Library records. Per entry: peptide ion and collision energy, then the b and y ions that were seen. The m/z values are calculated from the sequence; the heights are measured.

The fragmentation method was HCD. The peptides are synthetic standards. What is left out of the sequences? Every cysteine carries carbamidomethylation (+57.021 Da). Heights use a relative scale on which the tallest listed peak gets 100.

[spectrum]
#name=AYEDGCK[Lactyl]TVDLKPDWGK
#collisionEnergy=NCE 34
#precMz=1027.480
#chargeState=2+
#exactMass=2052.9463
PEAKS
147.113 | 9 = y1;
204.134 | 13 = y2;
235.108 | 21 = b2;
364.150 | 4 = b3;
390.214 | 40 = y3;
479.177 | 5 = b4;
505.241 | 7 = y4;
602.293 | 100 = y5;
730.388 | 22 = y6;
843.472 | 23 = y7;
958.499 | 19 = y8;
1057.568 | 13 = y9;
1158.615 | 20 = y10;
1358.731 | 8 = y11

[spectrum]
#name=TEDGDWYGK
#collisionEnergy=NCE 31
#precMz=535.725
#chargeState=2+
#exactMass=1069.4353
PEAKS
147.113 | 16 = y1;
204.134 | 46 = y2;
231.098 | 67 = b2;
277.142 | 2 = y4^2;
346.124 | 10 = b3;
363.166 | 1 = y6^2;
367.198 | 46 = y3;
420.680 | 1 = y7^2;
485.201 | 1 = y8^2;
553.277 | 27 = y4;
668.304 | 7 = y5;
704.252 | 1 = b6;
725.325 | 29 = y6;
840.352 | 100 = y7;
867.316 | 1 = b7;
924.337 | 1 = b8;
969.395 | 17 = y8

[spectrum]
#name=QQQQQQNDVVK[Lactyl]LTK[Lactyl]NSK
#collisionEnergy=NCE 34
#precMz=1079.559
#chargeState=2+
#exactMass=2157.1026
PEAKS
234.145 | 15 = y2;
257.124 | 50 = b2;
348.188 | 48 = y3;
385.183 | 44 = b3;
513.242 | 16 = b4;
548.304 | 41 = y4;
649.352 | 100 = y5;
762.436 | 68 = y6;
962.552 | 69 = y7;
1061.620 | 37 = y8;
1389.758 | 19 = y11

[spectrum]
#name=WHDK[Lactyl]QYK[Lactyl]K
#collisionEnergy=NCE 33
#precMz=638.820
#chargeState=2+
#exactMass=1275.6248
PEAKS
147.113 | 44 = y1;
324.146 | 77 = b2;
347.229 | 49 = y2;
439.172 | 18 = b3;
510.292 | 24 = y3;
545.780 | 100 = y7^2;
638.351 | 9 = y4;
767.347 | 19 = b5;
838.467 | 25 = y5;
930.410 | 38 = b6;
953.494 | 64 = y6;
1090.553 | 21 = y7;
1130.526 | 7 = b7

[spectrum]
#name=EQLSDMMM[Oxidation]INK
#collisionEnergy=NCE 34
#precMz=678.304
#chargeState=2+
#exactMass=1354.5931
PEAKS
147.113 | 52 = y1;
258.108 | 93 = b2;
261.156 | 59 = y2;
371.193 | 14 = b3;
374.240 | 35 = y3;
521.275 | 32 = y4;
652.316 | 38 = y5;
783.356 | 39 = y6;
898.383 | 39 = y7;
985.415 | 100 = y8;
1098.499 | 44 = y9